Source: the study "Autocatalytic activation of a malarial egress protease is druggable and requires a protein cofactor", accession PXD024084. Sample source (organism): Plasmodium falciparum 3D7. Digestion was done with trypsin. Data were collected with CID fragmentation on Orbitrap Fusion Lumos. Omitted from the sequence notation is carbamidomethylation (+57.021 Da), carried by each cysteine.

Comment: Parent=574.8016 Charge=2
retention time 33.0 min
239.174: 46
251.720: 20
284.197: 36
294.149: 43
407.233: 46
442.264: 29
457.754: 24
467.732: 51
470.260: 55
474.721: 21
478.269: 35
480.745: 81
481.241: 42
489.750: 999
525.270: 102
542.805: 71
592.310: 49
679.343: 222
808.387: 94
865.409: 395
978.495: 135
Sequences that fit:
  VALGESNALM[Oxidation]K	99%
Elemental formula: C48H85N13O17S
Share of listed intensity explained: 95%
Bonds covered: 9 of 10
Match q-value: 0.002
Assignments:
* 489.750 = y9++
* 865.409 = y8
* 679.343 = y6
* 978.495 = y9
* 525.270 = y10++
* 808.387 = y7
* 480.745 = y9-H2O++
* 542.805 = p-CH4SO++
* 470.260 = b5
* 592.310 = y5
* 407.233 = y3
* 294.149 = y2
* 481.241 = y9-NH3++
* 284.197 = b3
* 478.269 = y4
* 442.264 = a5
* 457.754 = y9-CH4SO++